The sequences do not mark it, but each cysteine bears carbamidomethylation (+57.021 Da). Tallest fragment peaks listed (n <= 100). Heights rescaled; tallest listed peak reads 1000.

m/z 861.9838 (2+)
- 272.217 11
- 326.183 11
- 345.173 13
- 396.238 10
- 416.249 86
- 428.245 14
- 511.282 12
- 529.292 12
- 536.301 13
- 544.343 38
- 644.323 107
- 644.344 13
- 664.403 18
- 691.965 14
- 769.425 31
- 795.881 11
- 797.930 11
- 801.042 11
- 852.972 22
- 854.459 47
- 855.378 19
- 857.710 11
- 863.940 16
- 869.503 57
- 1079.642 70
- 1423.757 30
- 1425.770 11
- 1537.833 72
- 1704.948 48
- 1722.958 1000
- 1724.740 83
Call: GKIETDPLPDIKPATK [0.90]
Modified residues: none | Theoretical neutral mass: 1721.9564 Da | Bond coverage: 7 of 15 | Protein: Complement C4 (c4, A0A6P6LD37) | Location: 563-578
Identified fragments: parent at 1722.958, b6 at 644.323, y4 at 416.249, y14 at 1537.833, y10 at 1079.642, y8 at 869.503, b8 at 854.459, y5 at 544.343, y14++ at 769.425, parent-H2O++ at 852.972, int(PLPDIK) at 664.403, b4 at 428.245, b5-H2O at 511.282, b5 at 529.292

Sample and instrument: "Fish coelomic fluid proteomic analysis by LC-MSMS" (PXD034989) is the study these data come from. The protein sample was treated with trypsin for digestion. Recorded on timsTOF Pro.